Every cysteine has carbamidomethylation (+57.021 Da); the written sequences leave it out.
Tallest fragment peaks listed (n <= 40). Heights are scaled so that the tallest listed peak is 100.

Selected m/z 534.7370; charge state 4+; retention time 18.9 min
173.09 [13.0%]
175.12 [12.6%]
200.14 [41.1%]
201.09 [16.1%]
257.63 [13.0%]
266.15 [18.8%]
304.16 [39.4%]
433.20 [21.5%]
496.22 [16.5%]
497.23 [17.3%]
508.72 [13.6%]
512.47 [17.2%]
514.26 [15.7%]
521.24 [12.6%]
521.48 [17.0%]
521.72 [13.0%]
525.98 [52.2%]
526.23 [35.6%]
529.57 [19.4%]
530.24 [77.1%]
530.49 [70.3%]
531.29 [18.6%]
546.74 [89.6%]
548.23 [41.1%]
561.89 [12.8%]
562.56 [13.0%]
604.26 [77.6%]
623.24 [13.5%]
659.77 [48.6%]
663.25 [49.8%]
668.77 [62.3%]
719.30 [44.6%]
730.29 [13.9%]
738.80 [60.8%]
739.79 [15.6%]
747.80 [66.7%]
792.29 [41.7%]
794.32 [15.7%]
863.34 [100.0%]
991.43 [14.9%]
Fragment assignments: 173.09 int(EA-CO), 175.12 y1, 200.14 b2, 201.09 int(EA), 257.63 b5++, 304.16 y2, 433.20 y3, 496.22 y8++, 497.23 b5-NH3, 514.26 b5, 530.24 b15+++, 530.49 precursor-NH3++++, 546.74 y9++, 548.23 y4, 604.26 y10++, 659.77 y11-H2O++, 663.25 y5, 668.77 y11++, 719.30 y12++, 738.80 y13-H2O++, 747.80 y13++, 792.29 y6, 863.34 y7, 991.43 y8
Top hit: AKEANQGTEDTKAEDDEER [99%]
PTMs: none | Calculated mass: 2134.9251 Da | Precursor error: -2.9 ppm | Intensity explained: 78% | Backbone bonds with an ion: 15 of 18 | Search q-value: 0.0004 | Organism: Mus musculus | Measured neutral mass: 2134.919 Da

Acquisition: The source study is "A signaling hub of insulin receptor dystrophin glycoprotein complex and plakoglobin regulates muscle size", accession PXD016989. Origin (species): Mus musculus. Digestion enzyme: trypsin. Spectra were recorded on Q Exactive using HCD fragmentation.